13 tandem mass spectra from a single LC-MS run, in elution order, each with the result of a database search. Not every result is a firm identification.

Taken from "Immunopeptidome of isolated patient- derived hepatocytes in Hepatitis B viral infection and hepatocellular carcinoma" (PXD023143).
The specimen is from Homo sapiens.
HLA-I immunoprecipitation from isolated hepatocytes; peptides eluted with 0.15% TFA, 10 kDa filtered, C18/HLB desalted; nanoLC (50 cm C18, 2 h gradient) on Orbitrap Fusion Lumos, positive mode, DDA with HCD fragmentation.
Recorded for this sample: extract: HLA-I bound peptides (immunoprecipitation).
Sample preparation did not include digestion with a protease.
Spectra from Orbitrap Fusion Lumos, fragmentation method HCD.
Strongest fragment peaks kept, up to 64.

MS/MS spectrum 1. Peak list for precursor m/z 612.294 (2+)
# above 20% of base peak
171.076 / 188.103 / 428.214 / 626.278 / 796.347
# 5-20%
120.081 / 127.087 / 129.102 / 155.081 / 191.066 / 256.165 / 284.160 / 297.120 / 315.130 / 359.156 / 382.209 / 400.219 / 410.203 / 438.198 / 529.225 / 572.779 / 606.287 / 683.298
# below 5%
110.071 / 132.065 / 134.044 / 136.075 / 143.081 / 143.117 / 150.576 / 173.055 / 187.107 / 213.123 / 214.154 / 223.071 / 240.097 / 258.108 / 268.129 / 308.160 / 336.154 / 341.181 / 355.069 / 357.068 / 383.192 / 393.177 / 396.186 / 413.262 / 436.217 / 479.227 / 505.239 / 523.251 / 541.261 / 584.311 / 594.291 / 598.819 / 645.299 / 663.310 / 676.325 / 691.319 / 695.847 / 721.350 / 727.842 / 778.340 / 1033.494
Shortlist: not identified

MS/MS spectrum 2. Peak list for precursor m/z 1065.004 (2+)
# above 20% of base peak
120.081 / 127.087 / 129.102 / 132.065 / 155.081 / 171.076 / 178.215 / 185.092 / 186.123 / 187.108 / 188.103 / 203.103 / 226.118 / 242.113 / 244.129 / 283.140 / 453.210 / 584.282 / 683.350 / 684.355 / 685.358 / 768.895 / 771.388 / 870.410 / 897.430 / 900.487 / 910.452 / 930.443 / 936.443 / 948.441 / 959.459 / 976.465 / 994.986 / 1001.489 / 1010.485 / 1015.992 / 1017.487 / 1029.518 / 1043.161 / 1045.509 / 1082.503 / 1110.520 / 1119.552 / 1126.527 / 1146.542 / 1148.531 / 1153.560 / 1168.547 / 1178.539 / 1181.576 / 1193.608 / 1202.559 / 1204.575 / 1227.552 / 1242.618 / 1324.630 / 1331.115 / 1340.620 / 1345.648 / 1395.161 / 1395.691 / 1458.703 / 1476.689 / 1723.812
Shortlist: not identified

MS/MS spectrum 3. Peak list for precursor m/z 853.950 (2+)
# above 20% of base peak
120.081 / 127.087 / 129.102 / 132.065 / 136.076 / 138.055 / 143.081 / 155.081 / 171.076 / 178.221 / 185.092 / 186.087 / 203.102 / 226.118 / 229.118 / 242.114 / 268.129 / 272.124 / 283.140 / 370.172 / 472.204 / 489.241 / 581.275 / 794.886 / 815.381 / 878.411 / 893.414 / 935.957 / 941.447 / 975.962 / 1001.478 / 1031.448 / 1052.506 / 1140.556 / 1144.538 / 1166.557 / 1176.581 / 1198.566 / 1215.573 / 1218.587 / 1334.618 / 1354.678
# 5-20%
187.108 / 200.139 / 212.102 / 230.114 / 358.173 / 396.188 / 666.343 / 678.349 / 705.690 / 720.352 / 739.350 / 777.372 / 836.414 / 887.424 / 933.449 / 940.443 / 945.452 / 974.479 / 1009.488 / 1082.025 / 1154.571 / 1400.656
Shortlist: none found

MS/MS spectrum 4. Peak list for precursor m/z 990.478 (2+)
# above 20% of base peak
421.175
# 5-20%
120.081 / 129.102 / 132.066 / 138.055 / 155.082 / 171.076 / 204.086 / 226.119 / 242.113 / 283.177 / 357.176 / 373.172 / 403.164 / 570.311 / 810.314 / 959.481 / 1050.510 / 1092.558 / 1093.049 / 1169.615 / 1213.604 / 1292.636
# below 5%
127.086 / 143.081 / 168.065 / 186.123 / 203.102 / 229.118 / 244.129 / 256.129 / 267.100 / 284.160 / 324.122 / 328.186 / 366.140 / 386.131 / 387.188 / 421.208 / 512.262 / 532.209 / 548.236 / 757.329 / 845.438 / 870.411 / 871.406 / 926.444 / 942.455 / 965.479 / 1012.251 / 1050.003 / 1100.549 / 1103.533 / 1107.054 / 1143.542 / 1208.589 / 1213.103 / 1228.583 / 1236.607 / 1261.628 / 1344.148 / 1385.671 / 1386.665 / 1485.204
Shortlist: unassigned

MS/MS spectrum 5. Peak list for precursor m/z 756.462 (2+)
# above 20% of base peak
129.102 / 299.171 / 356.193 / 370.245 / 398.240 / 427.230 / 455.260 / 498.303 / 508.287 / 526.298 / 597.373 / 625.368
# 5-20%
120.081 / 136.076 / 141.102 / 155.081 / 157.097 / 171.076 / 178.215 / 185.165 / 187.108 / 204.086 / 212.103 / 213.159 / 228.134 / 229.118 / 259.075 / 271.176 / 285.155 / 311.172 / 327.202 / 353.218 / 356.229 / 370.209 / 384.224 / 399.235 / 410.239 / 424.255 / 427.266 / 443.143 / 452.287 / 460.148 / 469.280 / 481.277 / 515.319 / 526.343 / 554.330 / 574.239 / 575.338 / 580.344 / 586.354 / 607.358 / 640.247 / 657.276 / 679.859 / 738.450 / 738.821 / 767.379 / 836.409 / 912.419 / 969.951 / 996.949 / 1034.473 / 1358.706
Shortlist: unassigned

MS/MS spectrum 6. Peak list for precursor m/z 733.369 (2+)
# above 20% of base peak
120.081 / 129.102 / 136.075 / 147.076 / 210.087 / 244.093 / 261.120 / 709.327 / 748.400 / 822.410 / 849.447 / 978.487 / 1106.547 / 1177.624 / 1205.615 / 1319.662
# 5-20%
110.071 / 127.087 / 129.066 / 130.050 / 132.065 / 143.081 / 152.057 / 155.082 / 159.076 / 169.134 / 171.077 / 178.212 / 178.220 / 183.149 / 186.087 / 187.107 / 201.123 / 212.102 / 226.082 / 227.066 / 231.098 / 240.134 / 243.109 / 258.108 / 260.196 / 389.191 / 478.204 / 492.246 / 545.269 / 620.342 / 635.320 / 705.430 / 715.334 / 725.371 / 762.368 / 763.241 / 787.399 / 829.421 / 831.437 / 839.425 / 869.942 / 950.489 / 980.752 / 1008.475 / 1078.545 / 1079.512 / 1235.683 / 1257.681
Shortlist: {"DIRSYLTEQVNQ": "secure"}
Mods: none
Chemical formula: C62H100N18O23
Cleavages seen: 7 of 11
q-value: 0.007
Source protein: Phosphoenolpyruvate carboxykinase [GTP], mitochondrial (PCK2, Q16822)
Residues: 609-620
Peak identities: [(129.066, "y1-H2O+"), (130.050, "y1-NH3+"), (136.075, "imm(Y)"), (147.076, "y1+"), (201.123, "a2+"), (231.098, "int. TE"), (243.109, "y2-H2O+"), (244.093, "y2-NH3+"), (258.108, "int. EQ"), (261.120, "y2+"), (545.269, "b9-NH3++"), (635.320, "b5+"), (748.400, "b6+"), (849.447, "b7+"), (950.489, "a8+"), (978.487, "b8+"), (1106.547, "b9+"), (1177.624, "a10+"), (1205.615, "b10+"), (1319.662, "b11+")]

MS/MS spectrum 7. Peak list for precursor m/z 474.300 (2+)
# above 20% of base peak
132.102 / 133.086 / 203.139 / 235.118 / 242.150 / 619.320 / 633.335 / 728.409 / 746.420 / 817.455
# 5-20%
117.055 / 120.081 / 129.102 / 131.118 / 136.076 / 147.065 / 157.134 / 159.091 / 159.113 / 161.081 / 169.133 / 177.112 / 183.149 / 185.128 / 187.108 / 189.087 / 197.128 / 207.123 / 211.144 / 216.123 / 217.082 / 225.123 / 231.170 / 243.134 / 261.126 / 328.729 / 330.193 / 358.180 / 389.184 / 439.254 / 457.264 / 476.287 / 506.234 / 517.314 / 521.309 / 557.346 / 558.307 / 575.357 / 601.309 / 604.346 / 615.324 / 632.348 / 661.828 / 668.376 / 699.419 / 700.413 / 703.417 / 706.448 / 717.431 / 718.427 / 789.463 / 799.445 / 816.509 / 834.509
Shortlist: {"IQKFISVL": "probable"}
Mods: none
Chemical formula: C46H78N10O11
Cleavages seen: 5 of 7
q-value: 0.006
Source protein: RNA helicase aquarius (AQR, O60306)
Residues: 226-233
Peak identities: [(120.081, "imm(F)"), (132.102, "y1+"), (225.123, "b2-NH3+"), (231.170, "y2+"), (242.150, "b2+"), (476.287, "int. KFIS"), (517.314, "b4+"), (699.419, "b6-H2O+"), (706.448, "y6+"), (717.431, "b6+"), (834.509, "y7+")]

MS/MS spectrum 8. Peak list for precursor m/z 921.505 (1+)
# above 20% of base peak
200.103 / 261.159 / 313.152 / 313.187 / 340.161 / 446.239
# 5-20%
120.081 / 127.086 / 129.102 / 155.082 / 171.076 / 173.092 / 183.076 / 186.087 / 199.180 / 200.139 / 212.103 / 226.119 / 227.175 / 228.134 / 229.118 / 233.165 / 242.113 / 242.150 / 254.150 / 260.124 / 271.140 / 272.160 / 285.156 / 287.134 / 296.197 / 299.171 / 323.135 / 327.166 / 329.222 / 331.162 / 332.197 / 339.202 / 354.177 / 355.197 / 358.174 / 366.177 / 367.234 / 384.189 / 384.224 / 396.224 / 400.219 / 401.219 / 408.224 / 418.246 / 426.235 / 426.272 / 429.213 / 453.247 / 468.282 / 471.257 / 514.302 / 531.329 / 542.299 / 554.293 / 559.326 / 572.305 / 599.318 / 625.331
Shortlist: {"AQIISATAF": "favoured", "TANLAAFLT": "outside chance"}
Peak identities (top candidate): [(120.081, "imm(F)"), (200.103, "b2+"), (242.113, "int. SAT-H2O"), (254.150, "int. ISA-H2O"), (260.124, "int. SAT"), (272.160, "int. ISA"), (313.187, "b3+"), (331.162, "int. SATA"), (426.272, "b4+")]

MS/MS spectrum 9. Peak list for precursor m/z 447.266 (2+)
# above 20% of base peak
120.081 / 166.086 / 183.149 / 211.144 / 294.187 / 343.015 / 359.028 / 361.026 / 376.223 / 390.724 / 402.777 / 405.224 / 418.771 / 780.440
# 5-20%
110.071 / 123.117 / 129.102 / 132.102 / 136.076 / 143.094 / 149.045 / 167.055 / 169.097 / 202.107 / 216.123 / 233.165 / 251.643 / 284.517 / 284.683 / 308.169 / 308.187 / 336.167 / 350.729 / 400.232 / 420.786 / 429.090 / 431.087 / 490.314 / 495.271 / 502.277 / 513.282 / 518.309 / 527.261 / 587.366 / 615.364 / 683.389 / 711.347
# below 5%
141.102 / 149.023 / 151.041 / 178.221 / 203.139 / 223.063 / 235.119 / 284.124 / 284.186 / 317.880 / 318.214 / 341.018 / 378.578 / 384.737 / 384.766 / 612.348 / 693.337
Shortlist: {"LPAVHPIF": "probable"}
Mods: none
Chemical formula: C45H68N10O9
Cleavages seen: 7 of 7
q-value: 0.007
Source protein: Polyunsaturated fatty acid 5-lipoxygenase (ALOX5, P09917)
Residues: 387-394
Peak identities: [(110.071, "imm(H)"), (120.081, "imm(F)"), (166.086, "y1+"), (183.149, "a2+"), (211.144, "b2+"), (308.169, "int. AVH"), (308.187, "b6++"), (376.223, "y3+"), (390.724, "y7++"), (405.224, "int. PAVH"), (490.314, "a5+"), (495.271, "y4-H2O+"), (502.277, "int. PAVHP"), (513.282, "y4+"), (518.309, "b5+"), (587.366, "a6+"), (612.348, "y5+"), (615.364, "b6+"), (683.389, "y6+"), (780.440, "y7+")]

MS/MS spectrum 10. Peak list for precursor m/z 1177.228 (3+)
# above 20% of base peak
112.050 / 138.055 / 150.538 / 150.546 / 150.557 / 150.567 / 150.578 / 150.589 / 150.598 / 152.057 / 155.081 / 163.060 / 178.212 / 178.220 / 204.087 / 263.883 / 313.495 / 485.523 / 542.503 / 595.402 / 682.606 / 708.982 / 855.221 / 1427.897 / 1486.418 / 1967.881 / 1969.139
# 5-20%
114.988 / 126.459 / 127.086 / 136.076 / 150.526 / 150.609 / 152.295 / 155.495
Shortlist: no reliable match

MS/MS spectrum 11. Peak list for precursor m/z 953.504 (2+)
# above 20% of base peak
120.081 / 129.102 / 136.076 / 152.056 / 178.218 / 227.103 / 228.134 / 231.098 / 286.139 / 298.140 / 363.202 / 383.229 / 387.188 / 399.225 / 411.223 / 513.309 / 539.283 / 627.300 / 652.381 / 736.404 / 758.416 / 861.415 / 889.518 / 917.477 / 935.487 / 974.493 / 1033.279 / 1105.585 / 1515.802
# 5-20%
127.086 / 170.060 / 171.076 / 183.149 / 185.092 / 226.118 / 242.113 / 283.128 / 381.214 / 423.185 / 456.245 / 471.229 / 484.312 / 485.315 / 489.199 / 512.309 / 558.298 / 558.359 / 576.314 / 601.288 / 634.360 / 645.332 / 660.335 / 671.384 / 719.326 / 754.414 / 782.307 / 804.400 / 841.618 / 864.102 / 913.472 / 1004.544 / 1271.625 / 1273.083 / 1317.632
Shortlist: {"LGGYPEAITDPAYKGQIL": "probable"}
Mods: none
Chemical formula: C88H136N20O27
Cleavages seen: 6 of 17
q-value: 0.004
Source protein: Carbamoyl-phosphate synthase [ammonia], mitochondrial (CPS1, P31327)
Residues: 77-94
Peak identities: [(136.076, "imm(Y)"), (228.134, "b3+"), (298.140, "int. PEA"), (363.202, "int. AYK"), (411.223, "int. PEAI"), (558.359, "y5+"), (627.300, "int. PEAITD"), (645.332, "int. PAYKGQ"), (889.518, "y8+"), (1004.544, "y9+"), (1105.585, "y10+"), (1515.802, "y14+")]

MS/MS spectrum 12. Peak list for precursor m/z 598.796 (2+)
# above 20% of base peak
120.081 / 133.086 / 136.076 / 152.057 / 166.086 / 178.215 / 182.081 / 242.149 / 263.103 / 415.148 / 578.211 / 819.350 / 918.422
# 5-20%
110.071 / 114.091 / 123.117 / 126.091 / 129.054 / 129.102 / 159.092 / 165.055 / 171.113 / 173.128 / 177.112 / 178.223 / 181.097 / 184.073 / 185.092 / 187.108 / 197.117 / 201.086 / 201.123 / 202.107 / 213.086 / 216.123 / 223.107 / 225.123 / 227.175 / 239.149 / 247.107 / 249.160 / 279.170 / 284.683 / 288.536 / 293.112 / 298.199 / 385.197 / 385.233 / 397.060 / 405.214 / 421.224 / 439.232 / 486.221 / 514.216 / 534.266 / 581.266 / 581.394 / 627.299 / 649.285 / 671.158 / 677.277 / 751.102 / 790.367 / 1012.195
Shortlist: {"IQYPDSDVLF": "probable"}
Mods: none
Chemical formula: C56H81N11O18
Cleavages seen: 5 of 9
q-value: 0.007
Source protein: Cytochrome P450 7B1 (CYP7B1, O75881)
Residues: 491-500
Peak identities: [(120.081, "imm(F)"), (136.076, "imm(Y)"), (166.086, "y1+"), (225.123, "b2-NH3+"), (242.149, "b2+"), (279.170, "y2+"), (405.214, "b3+"), (415.148, "int. PDSD"), (514.216, "int. PDSDV"), (627.299, "int. PDSDVL"), (819.350, "b7+"), (918.422, "b8+")]

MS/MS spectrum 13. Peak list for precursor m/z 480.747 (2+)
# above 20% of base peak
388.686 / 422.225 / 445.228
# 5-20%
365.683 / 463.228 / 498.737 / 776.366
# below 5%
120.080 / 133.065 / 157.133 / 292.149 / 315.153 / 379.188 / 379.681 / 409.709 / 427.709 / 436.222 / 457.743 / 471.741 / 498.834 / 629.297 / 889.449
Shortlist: unassigned